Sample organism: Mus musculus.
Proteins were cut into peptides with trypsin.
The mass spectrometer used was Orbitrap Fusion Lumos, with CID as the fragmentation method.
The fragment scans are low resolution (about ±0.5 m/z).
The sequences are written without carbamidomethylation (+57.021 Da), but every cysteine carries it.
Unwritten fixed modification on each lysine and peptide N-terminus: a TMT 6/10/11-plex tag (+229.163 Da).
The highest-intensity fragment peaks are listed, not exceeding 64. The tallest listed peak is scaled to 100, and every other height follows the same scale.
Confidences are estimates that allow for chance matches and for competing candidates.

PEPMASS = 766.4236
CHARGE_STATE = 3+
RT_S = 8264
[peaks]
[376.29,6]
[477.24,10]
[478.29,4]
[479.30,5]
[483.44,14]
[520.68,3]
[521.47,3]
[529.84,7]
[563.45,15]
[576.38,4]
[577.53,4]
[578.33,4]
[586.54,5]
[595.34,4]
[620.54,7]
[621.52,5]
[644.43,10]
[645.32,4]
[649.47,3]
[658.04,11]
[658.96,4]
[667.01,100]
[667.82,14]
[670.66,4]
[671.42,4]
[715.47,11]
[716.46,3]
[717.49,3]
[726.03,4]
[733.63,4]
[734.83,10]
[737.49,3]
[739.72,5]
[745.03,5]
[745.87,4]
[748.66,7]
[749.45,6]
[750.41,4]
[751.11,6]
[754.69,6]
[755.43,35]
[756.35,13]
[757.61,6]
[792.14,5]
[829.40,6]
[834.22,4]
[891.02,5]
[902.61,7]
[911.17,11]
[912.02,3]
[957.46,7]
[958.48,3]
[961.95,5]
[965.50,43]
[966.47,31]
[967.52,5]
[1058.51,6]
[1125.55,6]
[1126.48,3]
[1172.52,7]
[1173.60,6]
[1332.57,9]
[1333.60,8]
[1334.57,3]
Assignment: SITIANQTNCP(+15.99)LYVTK (55%) or none of these (45%)
Measured neutral mass: 2296.249 Da
Peak assignments: 667.01 b10++, 965.50 y6, 966.47 y6 isotope, 563.45 y7++, 483.44 y6++, 715.47 b5, 911.17 b14++, 658.04 b10-H2O++, 477.24 y2, 644.43 b4, 734.83 y10++, 1332.57 b10, 1333.60 b10 isotope, 1172.52 b9, 957.46 b7, 529.84 b8++, 1125.55 y7, 1058.51 b8, 1173.60 b9 isotope, 829.40 b6, 376.29 y1, 478.29 y2 isotope, 576.38 y3, 645.32 b4 isotope, 1126.48 y7 isotope, 716.46 b5 isotope, 958.48 b7 isotope